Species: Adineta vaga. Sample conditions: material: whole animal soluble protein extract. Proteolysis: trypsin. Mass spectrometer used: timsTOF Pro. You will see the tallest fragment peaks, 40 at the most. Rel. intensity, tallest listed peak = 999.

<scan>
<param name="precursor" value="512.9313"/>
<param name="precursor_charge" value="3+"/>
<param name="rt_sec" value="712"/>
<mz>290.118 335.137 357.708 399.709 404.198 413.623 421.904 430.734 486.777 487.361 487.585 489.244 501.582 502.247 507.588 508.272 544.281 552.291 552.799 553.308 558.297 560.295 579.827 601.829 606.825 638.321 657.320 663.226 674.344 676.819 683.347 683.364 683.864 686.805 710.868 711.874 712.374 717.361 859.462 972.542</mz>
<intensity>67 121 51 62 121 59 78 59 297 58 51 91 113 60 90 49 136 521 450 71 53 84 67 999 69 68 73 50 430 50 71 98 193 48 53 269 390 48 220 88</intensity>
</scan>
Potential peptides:
1) NGFVM(ox)LK(cam)NRPC(cam)K | 90%
Elemental formula: C65H109N21O18S2; Theoretical neutral mass: 1535.7701 Da; Error: +1.3 ppm; Share of listed intensity explained: 39%; Bonds covered: 7 of 11; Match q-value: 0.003; Order not shown by the fragments: F3-M5, P10-K12
Peak identities: 404.198 -> y3, 560.295 -> y4, 674.344 -> y5, 859.462 -> y6, 972.542 -> y7, 486.777 -> y7²⁺, 683.364 -> y10²⁺, 711.874 -> y11²⁺, 489.244 -> b8²⁺, 290.118 -> y2-NH3, 657.320 -> y5-NH3, 558.297 -> b9-H2O²⁺, 606.825 -> b10-H2O²⁺, 712.374 -> y11²⁺ M+1